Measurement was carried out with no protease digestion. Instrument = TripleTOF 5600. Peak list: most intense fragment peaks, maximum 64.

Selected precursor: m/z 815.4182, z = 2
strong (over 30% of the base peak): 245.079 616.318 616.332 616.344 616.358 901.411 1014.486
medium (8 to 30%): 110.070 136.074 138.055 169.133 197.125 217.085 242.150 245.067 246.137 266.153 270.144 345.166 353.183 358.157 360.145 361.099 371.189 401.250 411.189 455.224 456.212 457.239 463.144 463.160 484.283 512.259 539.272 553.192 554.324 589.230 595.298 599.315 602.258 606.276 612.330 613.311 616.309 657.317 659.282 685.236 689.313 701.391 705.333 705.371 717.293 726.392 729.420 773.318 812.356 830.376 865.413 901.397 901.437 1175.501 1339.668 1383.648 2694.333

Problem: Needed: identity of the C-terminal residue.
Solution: Asparagine, symbol N.

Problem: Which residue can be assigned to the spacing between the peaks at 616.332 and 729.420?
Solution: Delta = 113.088; match: leucine or isoleucine (L/I) (residue mass 113.084).

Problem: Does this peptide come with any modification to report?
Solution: No modifications to list.

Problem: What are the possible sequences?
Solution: DEIQCQLAIPVSSLN
Match confidence: almost certain

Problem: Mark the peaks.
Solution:
- a(2), 217.085
- b(2), 245.079
- y(2), 246.137
- int(IQC), 345.166
- int(EIQ-H2O), 353.183
- b(3), 358.157
- int(EIQ), 371.189
- int(PVSSL), 484.283
- b(5), 589.230
- y(6)-NH3, 599.315
- y(6), 616.332
- b(6), 717.293
- y(7), 729.420
- b(7)-H2O, 812.356
- b(7), 830.376
- b(8), 901.411
- b(9), 1014.486

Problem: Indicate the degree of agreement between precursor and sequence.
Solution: The expected m/z is 815.4113, making the error +8.5 ppm.

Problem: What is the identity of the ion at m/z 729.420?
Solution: m/z 729.420 is identified as y(7), representing the last 7 residues (IPVSSLN), charge 1+.

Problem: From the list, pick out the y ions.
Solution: y2, y6 and y7.

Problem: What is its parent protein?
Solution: Interferon gamma receptor 1 (IFNGR1, P15260), residues 196 to 210.